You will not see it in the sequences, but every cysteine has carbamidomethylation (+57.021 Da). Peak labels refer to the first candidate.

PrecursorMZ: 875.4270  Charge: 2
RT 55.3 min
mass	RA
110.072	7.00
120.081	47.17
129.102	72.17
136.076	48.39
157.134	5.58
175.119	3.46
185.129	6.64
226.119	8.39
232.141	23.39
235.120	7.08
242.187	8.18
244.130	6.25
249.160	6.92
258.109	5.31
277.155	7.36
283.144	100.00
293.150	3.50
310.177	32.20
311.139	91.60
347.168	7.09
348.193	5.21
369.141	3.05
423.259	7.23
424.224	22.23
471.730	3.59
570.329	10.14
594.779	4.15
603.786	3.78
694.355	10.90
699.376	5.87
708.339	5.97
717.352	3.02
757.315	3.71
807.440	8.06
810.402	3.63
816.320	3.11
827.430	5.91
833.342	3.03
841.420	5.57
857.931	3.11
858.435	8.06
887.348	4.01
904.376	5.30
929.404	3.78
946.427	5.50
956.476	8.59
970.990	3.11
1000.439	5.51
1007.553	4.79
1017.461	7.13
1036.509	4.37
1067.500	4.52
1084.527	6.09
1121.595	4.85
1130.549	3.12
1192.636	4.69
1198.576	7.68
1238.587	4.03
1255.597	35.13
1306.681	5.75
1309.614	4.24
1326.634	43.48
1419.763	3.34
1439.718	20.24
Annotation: y2 +KY = 310.18, y3 +L = 423.26, y4 +F = 570.33, y5 +E = 699.38, y6 +Q = 827.43, y7 +E = 956.48, y8 +Q = 1084.53, y9 +N = 1198.58, y10 +G = 1255.60, y11 +A = 1326.63, y12 +L = 1439.72, b2 +FY = 311.14, b3 +L = 424.22, y2-NH3 = 293.15, y6-NH3 = 810.40, y8-NH3 = 1067.50, y11-NH3 = 1309.61, a2 = 283.14, int LA-CO = 157.13, int LA = 185.13, int LK = 242.19, int YL-CO = 249.16, int QE = 258.11, int YL = 277.16, int YLA = 348.19, immonium F = 120.08, immonium Y = 136.08
Likeliest peptide: FYLAGNQEQEFLKY
Confidence: 0.99
PTMs: none; Molecular formula: C83H116N18O24; Monoisotopic mass: 1748.8410 Da; Error: -0.9 ppm; Explained intensity: 67%; Precursor neutral mass: 1748.839 Da

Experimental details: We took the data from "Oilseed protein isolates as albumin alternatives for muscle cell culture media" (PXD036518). Alkaline extraction (pH 12.5), acid precipitation (pH 4.5), resolubilization at pH 7.2, 3 kDa ultrafiltration; DTT/IAA, S-trap trypsin digestion; nanoLC C18 100-min gradient, Orbitrap Exploris 480 DDA. Sample conditions: organism: Glycine max; material: soybean protein isolate; extract: alkaline extraction, acid precipitation, soluble at pH 7.2, ultrafiltration 3 kDa. The sample was digested using trypsin. Instrument: Orbitrap Exploris 480, HCD.